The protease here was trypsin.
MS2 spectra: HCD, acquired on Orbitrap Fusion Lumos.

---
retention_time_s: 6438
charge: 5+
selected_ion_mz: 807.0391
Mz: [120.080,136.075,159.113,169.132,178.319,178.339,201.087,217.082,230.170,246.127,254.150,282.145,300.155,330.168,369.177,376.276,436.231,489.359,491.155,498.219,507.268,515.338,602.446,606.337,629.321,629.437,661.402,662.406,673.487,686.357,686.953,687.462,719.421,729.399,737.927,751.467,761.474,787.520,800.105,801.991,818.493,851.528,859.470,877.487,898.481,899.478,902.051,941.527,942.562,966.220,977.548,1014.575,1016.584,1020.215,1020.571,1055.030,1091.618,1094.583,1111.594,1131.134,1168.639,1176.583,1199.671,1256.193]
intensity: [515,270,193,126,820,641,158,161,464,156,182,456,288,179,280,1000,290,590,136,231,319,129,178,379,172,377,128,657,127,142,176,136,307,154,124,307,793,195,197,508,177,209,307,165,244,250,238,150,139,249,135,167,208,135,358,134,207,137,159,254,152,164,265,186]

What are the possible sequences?
(+42.01)-ASVSELAC(+57.02)IYSALILHDDEVTVTEDK(+229.16)INALIK(+229.16) (high, 99%)

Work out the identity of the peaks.
136.075 -> imm(Y); 201.087 -> b2+; 230.170 -> cleaved tag; 282.145 -> b3-H2O+; 300.155 -> b3+; 330.168 -> int(SEL); 369.177 -> b4-H2O+; 376.276 -> y1+; 489.359 -> y2+; 498.219 -> b5-H2O+; 602.446 -> y3+; 629.321 -> b6+; 629.437 -> y7++; 673.487 -> y4+; 686.953 -> y8++; 751.467 -> y9++; 787.520 -> y5+; 800.105 -> y17+++; 801.991 -> y10++; 851.528 -> y11++; 902.051 -> y12++; 1131.134 -> y16++; 1199.671 -> y17++; 1256.193 -> y18++